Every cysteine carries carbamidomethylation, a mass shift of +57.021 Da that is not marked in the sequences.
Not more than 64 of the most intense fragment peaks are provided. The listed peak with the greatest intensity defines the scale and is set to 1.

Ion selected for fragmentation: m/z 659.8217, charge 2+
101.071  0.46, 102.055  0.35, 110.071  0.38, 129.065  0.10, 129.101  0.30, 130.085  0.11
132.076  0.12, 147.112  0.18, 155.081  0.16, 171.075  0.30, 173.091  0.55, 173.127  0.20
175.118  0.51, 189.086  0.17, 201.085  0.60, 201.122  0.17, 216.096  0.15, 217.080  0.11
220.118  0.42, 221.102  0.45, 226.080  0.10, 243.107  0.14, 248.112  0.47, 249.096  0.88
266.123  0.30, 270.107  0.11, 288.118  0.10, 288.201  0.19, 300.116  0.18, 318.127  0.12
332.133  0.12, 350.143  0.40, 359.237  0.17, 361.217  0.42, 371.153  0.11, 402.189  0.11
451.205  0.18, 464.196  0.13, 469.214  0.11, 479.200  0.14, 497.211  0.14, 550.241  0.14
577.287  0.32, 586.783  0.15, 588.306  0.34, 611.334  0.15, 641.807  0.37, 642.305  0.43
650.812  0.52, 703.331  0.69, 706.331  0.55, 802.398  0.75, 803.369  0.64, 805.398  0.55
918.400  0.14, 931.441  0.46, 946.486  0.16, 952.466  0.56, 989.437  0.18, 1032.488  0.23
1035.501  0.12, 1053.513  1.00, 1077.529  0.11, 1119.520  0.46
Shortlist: {"QHTFVETDSVR": "high, 99%"}
Explained intensity: 42%
Backbone bonds with an ion: 7 of 10
From protein: Coatomer subunit delta (ARCN1, A0A671UKN7)
Position in protein: 57-67
Measured neutral mass: 1317.629 Da
Order not shown by the fragments: Q1-H2, T7-D8, S9-V10
Ions assigned: [(101.071, "a1"), (102.055, "imm(E)"), (110.071, "imm(H)"), (175.118, "y1"), (248.112, "b2-H2O"), (249.096, "b2-NH3"), (266.123, "b2"), (350.143, "b3-NH3"), (361.217, "y3"), (497.211, "b4-NH3"), (577.287, "y5"), (586.783, "y10-H2O++"), (650.812, "prec-H2O++"), (706.331, "y6"), (805.398, "y7"), (952.466, "y8"), (1035.501, "y9-H2O"), (1053.513, "y9")]

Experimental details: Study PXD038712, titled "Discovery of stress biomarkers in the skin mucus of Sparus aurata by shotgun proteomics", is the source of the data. The sample was prepared from Sparus aurata. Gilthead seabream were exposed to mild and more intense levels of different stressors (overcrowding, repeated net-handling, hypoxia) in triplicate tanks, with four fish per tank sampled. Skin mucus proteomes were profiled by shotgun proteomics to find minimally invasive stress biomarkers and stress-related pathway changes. Experimental condition: material: skin mucus; treatment: hypoxia. Protein digestion was performed with trypsin. Which instrument? Q Exactive.